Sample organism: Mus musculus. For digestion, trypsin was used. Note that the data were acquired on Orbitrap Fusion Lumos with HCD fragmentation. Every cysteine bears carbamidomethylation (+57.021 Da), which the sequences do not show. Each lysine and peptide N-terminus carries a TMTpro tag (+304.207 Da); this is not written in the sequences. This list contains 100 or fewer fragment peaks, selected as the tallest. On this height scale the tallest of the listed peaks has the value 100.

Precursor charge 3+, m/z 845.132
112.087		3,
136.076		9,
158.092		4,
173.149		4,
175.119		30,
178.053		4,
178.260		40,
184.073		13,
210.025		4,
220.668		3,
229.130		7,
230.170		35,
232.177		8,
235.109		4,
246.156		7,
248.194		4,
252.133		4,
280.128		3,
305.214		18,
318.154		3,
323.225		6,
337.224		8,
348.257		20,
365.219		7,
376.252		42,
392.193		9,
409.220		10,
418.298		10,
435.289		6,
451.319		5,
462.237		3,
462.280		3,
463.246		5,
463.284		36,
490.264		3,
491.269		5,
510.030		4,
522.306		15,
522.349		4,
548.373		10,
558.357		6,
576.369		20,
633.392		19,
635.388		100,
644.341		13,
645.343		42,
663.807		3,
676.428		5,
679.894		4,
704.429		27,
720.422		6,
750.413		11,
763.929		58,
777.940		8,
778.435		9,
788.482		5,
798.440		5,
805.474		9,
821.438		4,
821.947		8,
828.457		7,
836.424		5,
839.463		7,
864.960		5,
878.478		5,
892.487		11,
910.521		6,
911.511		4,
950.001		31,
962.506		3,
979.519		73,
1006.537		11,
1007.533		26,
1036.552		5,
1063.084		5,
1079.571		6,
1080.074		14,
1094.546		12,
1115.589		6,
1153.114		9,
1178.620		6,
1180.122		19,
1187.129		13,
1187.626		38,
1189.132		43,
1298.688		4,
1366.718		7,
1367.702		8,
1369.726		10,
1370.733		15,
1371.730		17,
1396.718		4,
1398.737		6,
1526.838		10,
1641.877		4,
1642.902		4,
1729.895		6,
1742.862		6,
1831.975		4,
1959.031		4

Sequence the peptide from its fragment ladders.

Given a precursor m/z of 845.132 and a charge of 3+, the neutral mass equals 2532.374 Da.

Stepping through the y ions from the C-terminus, beginning from water plus a proton (19.018):
y1 175.119: +156.101 = R
y2 246.156: +71.037 = A
y3 409.220: +163.064 = Y
y4 522.306: +113.086 = L/I
y5 635.388: +113.082 = L/I
y6 750.413: +115.025 = D
y7 878.478: +128.065 = Q
y8 979.519: +101.041 = T
y9 1094.546: +115.027 = D
y10 1526.838: +432.292 = K(+304.21)
y11 1641.877: +115.039 = perhaps D
The whole peptide (MH+) lies 891.50 above the last y ion, matching a stretch that the mass alone does not identify

b-ion ladder, read starting at the N-terminus, from a single proton (1.007):
b1 376.252: +375.245 = A with the terminal +304.21
b2 463.284: +87.032 = S
b3 576.369: +113.085 = L/I
b4 633.392: +57.023 = G
b5 704.429: +71.037 = A
b6 805.474: +101.045 = T
b8 1007.533: +202.059 = a mass that would fit A + M, or D + S

Across the two ladders, b 805.474 to the complement of y 1641.877: 87.04 = S

Sequence with mass gaps: ASLGATS[115.039 Da]KDTQDLLYAR. L is written for L/I.

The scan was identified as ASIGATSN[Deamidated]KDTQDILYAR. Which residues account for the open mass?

115.039: N[Deamidated], 115.027 by calculation
Total: 2532.368 Da calculated, 2532.374 Da from the precursor.

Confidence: very strong, 99%
Marked peaks: 112.087 immonium R-NH3, 136.076 immonium Y, 158.092 y1-NH3, 175.119 y1, 229.130 y2-NH3, 235.109 internal-YA, 246.156 y2, 305.214 tag ion, 348.257 a1, 376.252 b1, 392.193 y3-NH3, 409.220 y3, 435.289 a2, 463.284 b2, 490.264 y8^2, 522.306 y4, 548.373 a3, 558.357 b3-H2O, 576.369 b3, 633.392 b4, 635.388 y5, 676.428 a5, 704.429 b5, 720.422 b9^2, 750.413 y6, 763.929 y10^2, 777.940 b10^2, 778.435 b10^2 isotope, 805.474 b6, 821.438 y11^2, 821.947 y11^2 isotope, 828.457 b11^2, 839.463 prec-NH3^3, 864.960 y12^2, 878.478 y7, 892.487 b12^2, 950.001 b13^2, 979.519 y8, 1006.537 b14^2, 1007.533 b8, 1063.084 b15^2, 1079.571 y17^2, 1080.074 y17^2 isotope, 1094.546 y9, 1526.838 y10, 1641.877 y11